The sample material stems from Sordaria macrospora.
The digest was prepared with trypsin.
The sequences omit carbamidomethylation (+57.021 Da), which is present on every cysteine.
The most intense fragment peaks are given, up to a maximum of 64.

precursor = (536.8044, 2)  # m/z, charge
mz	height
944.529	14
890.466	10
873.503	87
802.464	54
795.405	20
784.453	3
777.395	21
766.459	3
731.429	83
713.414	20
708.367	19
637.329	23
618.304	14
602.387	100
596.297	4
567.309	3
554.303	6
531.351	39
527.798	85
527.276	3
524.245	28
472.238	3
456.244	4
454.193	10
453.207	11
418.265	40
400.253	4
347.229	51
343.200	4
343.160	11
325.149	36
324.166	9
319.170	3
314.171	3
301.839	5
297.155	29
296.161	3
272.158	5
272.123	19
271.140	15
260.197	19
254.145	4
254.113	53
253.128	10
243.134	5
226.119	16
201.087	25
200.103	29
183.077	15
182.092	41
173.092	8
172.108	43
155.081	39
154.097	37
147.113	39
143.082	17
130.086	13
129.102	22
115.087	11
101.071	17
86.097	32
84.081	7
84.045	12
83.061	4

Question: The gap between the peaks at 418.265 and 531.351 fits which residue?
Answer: That is a gap of 113.086, so it matches leucine or isoleucine (L/I) (residue mass 113.084).

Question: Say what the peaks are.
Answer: y1+ +K = 147.113, y2+ +L = 260.197, y3+ +S = 347.229, y4+ +A = 418.265, y5+ +L = 531.351, y6+ +A = 602.387, y7+ +E = 731.429, y8+ +A = 802.464, y9+ +A = 873.503, b2+ +QA = 200.103, b3+ +A = 271.140, y1-H2O+ = 129.102, y1-NH3+ = 130.086, y4-H2O+ = 400.253, y7-H2O+ = 713.414, y8-H2O+ = 784.453, b2-H2O+ = 182.092, b2-NH3+ = 183.077, b3-H2O+ = 253.128, b3-NH3+ = 254.113, b4-H2O+ = 324.166, b4-NH3+ = 325.149, b5-H2O+ = 453.207, b5-NH3+ = 454.193, b6-H2O+ = 524.245, b7-H2O+ = 637.329, b8-H2O+ = 708.367, b9-H2O+ = 795.405, a1+ = 101.071, a2+ = 172.108, precursor-H2O++ = 527.798, int. AA-CO = 115.087, int. AA = 143.082, int. AE-CO = 173.092, int. AE = 201.087, int. AAE = 272.123, int. LAS = 272.158, int. EAL-H2O = 296.161, int. EAL = 314.171, int. AAAE = 343.160, int. ALAS = 343.200, imm. E-H2O = 84.045, imm. K-NH3 = 84.081, imm. L/I = 86.097

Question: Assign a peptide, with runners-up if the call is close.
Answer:
1. QAAAEALASLK [firm, 99%]

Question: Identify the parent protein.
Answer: Glycylpeptide N-tetradecanoyltransferase (SMACR_07452, A0A8S8ZCQ8), residues 17 to 27.